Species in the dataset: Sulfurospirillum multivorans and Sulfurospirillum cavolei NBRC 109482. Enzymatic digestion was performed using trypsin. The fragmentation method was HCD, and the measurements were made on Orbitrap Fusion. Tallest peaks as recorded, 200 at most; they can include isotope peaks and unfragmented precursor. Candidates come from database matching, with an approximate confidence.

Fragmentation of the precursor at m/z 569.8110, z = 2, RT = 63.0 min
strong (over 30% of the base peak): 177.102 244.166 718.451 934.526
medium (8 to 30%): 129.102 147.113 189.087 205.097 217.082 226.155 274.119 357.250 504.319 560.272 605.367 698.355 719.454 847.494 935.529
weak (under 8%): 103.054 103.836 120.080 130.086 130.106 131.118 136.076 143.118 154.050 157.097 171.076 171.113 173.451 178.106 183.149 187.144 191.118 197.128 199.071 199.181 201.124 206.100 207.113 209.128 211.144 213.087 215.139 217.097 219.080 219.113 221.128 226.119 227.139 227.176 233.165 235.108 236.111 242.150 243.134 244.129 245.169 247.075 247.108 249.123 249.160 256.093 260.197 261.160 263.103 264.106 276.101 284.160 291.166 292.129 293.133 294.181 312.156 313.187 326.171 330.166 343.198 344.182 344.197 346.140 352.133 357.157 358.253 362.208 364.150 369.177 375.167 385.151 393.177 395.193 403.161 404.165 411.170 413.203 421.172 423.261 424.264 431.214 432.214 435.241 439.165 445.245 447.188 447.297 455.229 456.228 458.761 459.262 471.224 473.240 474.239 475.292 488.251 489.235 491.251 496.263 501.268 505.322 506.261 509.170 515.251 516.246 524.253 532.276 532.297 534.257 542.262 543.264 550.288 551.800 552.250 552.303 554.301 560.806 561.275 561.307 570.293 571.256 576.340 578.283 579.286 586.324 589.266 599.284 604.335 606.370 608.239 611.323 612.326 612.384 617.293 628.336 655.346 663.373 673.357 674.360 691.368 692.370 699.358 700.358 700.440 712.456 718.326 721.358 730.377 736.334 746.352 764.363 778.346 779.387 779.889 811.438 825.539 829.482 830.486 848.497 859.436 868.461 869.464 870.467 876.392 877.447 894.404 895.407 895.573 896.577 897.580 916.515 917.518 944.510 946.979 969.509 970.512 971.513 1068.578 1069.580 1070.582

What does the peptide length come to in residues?
Its length is 10 residues.

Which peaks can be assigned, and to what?
  120.08 imm. F
  129.10 y1-18
  130.09 y1-17
  130.11 y1-18 isotope
  147.11 y1
  177.10 a2
  178.11 a2 isotope
  183.15 internal-LP-28
  187.14 internal-LT-28
  189.09 internal-SE-28
  197.13 internal-LT-18
  199.07 internal-SE-18
  205.10 b2
  206.10 b2 isotope
  207.11 internal-FS-28
  211.14 internal-LP
  215.14 internal-LT
  217.08 internal-SE
  217.10 internal-FS-18
  221.13 internal-TF-28
  226.16 y2-18
  227.14 y2-17
  233.17 internal-FL-28
  235.11 internal-FS
  236.11 internal-FS isotope
  243.13 internal-EL
  244.17 y2
  245.17 y2 isotope
  249.12 internal-TF
  261.16 internal-FL
  274.12 b3-18
  292.13 b3
  293.13 b3 isotope
  294.18 y5-18^2
  312.16 internal-SEL-18
  326.17 internal-ELT-18
  330.17 internal-SEL
  344.18 internal-ELT
  344.20 internal-LTF-18
  346.14 internal-FSE-18
  357.25 y3
  358.25 y3 isotope
  362.21 internal-LTF
  364.15 internal-FSE
  393.18 a4
  403.16 b4-18
  404.17 b4-18 isotope
  421.17 b4
  431.21 internal-SELT
  432.21 internal-SELT isotope
  458.76 y8-18^2
  459.26 internal-TFLP
  475.29 internal-LTFL
  491.25 internal-ELTF
  504.32 y4
  505.32 y4 isotope
  506.26 a5
  516.25 b5-18
  532.30 y9-18^2
  534.26 b5
  560.81 precursor-18^2
  561.31 precursor-18^2 isotope
  605.37 y5
  606.37 y5 isotope
  617.29 b6-18
  700.44 y6-18
  718.45 y6
  719.45 y6 isotope
  764.36 b7-18
  829.48 y7-18
  830.49 y7-18 isotope
  847.49 y7
  848.50 y7 isotope
  877.45 b8-18
  916.52 y8-18
  917.52 y8-18 isotope
  934.53 y8
  935.53 y8 isotope

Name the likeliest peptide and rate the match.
{"GFSELTFLPK": "99%"}
Probable second peptide in the scan: FDMDKVTGISGMYLK [z=3] - y2 260.20, b2 263.10, y3 423.26, b4 509.17, y4 554.30, y5 611.32, y6 698.36, b6 736.33, y7 811.44, y8 868.46, b8 894.40, y9 969.51, y10 1068.58